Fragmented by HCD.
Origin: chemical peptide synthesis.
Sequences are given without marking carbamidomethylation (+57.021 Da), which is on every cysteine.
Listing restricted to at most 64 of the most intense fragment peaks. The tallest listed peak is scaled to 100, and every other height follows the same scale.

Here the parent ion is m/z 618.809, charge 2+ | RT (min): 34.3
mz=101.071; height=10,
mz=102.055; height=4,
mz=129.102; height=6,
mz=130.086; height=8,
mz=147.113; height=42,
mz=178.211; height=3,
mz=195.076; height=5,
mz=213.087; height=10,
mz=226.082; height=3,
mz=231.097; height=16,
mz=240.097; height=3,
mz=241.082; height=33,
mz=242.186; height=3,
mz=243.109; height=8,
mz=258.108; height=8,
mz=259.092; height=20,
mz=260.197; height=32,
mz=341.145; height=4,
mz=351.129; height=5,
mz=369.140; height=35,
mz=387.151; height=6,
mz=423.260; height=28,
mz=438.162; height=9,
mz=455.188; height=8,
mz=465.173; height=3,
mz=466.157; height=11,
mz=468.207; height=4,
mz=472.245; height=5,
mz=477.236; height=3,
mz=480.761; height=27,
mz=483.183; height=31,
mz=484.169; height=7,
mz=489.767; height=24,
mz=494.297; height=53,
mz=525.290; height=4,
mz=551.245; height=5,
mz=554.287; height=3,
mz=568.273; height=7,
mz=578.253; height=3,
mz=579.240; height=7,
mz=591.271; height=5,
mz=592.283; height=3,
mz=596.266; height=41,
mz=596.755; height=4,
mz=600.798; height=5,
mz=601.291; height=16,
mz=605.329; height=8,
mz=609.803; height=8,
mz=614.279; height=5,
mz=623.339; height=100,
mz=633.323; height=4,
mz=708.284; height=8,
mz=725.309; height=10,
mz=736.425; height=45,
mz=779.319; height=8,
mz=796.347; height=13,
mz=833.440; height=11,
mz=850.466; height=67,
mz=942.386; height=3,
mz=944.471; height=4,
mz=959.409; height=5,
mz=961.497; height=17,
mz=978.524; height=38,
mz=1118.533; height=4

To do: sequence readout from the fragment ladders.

Precursor m/z 618.809 at 2+ works out to 1235.603 Da neutral mass.

Series: y; read from: C-terminus; start: water plus a proton (19.018):
y1 147.113: +128.095 = K
y2 260.197: +113.084 = L/I
y3 423.260: +163.063 = Y
y4 494.297: +71.037 = A
y5 623.339: +129.042 = E
y6 736.425: +113.086 = L/I
y7 850.466: +114.041 = N
y8 978.524: +128.058 = Q
Intact peptide (MH+) less the final y ion: 258.09 = a gap consistent with E + E

The b ladder begins at 1.007 (a proton) and is read from the N-terminus:
b2 259.092: +258.085 = a gap consistent with E + E
b3 387.151: +128.059 = Q
b5 614.279: +227.128 = a gap consistent with A + R, or L/I + N, or Q + V

These steps get as far as [258.085]QNLEAYLK, leaving the gaps open. L = Leu or Ile.

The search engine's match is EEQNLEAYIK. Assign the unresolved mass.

EE weighs 258.085, for the gap of 258.085.
Calculated mass 1235.603 Da; observed 1235.603 Da.

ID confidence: confident, 99%
Fragment ions: 101.071 is imm(Q), 102.055 is a1, 129.102 is y1-H2O, 130.086 is y1-NH3, 147.113 is y1, 231.097 is a2, 240.097 is int(EQ-H2O), 241.082 is b2-H2O, 242.186 is y2-H2O, 243.109 is int(QN), 258.108 is int(EQ), 259.092 is b2, 260.197 is y2, 369.140 is b3-H2O, 387.151 is b3, 423.260 is y3, 477.236 is int(LEAY), 480.761 is y8-H2O++, 483.183 is b4-H2O, 484.169 is b4-NH3, 489.767 is y8++, 494.297 is y4, 554.287 is y9++, 596.266 is b5-H2O, 605.329 is y5-H2O, 609.803 is parent-H2O++, 614.279 is b5, 623.339 is y5, 725.309 is b6-H2O, 736.425 is y6, 796.347 is b7-H2O, 833.440 is y7-NH3, 850.466 is y7, 959.409 is b8-H2O, 961.497 is y8-NH3, 978.524 is y8